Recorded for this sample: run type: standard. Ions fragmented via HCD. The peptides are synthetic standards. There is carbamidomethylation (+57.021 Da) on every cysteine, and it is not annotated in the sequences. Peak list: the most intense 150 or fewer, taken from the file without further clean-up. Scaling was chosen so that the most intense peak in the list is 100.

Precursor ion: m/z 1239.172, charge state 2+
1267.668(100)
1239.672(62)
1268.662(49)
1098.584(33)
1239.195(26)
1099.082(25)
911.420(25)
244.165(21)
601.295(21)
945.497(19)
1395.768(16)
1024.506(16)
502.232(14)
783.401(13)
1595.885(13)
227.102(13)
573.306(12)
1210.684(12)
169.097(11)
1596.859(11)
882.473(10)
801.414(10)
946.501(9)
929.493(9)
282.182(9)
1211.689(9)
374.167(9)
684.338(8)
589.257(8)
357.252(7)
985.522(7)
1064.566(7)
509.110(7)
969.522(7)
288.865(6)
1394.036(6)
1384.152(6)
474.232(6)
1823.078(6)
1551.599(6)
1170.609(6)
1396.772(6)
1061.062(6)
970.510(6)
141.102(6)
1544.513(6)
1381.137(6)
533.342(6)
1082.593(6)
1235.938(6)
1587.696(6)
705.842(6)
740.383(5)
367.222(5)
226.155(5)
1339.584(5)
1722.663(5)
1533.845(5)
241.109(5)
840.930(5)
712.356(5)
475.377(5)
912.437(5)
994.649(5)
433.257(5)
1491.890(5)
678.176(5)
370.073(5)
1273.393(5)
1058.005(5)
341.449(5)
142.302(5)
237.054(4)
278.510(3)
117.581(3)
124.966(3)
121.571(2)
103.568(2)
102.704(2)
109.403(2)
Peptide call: APLPEFGAVSLKPPQPQFTDLPK
Certainty: confident, 99%
Mods: none
Formula: C117H181N27O32
Calculated mass: 2476.3366 Da
Matched intensity: 55%
Bonds covered: 13 of 22
Neutral mass: 2476.329 Da
Assignments: y2 = 244.165, y3 = 357.252, y8 = 945.497, y10 = 1170.609, y11 = 1267.668, y12 = 1395.768, y14 = 1595.885, y18++ = 985.522, y20++ = 1098.584, b2 = 169.097, b3 = 282.182, b7 = 712.356, b8 = 783.401, b9 = 882.473, b10 = 969.522, b11 = 1082.593, b12 = 1210.684, b20++ = 1061.062, y2-H2O = 226.155, b11-H2O = 1064.566, a2 = 141.102, int PE = 227.102, int PQFT = 474.232, int PEFGA = 502.232, int PEFGAV = 601.295, y8 13C = 946.501, y20++ 13C = 1099.082, b12 13C = 1211.689, y11 13C = 1268.662, y12 13C = 1396.772